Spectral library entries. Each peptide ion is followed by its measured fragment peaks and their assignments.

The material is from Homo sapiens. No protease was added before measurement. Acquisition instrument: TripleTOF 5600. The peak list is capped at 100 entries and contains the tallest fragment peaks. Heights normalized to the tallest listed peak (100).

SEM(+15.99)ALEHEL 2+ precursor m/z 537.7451
84.046(4) [immonium E-H2O]
86.102(4)
110.079(14)
154.054(8)
171.074(10)
189.088(35) [a2]
191.110(7)
197.135(7)
199.067(5)
217.084(48) [b2]
219.076(7)
221.113(8)
228.114(5)
238.114(5)
240.152(5)
243.140(10)
245.070(5)
249.105(12)
277.089(5)
294.131(6)
310.088(12)
320.119(5)
323.165(5)
330.110(5)
332.183(9)
346.103(6) [b3-H2O]
351.204(5)
364.113(11) [b3]
380.193(10) [y3-H2O]
396.175(13)
397.703(14)
398.201(35) [y3]
431.166(5)
445.216(6)
451.228(14)
453.238(6)
458.258(6)
461.208(7) [internal-EM(+15.99)AL]
477.226(14)
481.266(8)
494.254(7)
501.215(6)
514.246(6)
523.820(6)
527.245(29) [y4]
528.746(14) [parent-H2O++]
530.244(6)
533.217(33)
548.247(6) [b5]
552.279(9)
563.234(6)
580.376(6)
598.272(15)
603.358(4)
640.335(24) [y5]
663.298(12)
693.361(9) [y6-H2O]
704.325(4)
711.370(53) [y6]
722.327(9)
727.305(22)
745.323(6)
750.353(13)
755.323(21)
781.383(3)
789.330(3)
794.411(23) [y7-CH4SO]
798.406(3)
800.364(3)
812.516(3)
814.335(3) [b7]
816.437(7)
818.778(3)
819.408(3)
840.388(10) [y7-H2O]
844.536(3)
846.434(15)
851.432(14)
856.336(3)
858.410(57) [y7]
858.980(3)
859.100(3)
860.995(3)
862.300(3)
868.675(3)
868.966(3)
869.361(3)
877.513(3)
879.382(7) [b8-CH4SO]
943.502(4)
944.369(4)
972.044(4)
974.451(4)
979.408(4)
1010.477(50)
1017.448(17)
1035.310(4)
1074.573(100)
1094.830(4)
1417.544(7)
Match probability: 99%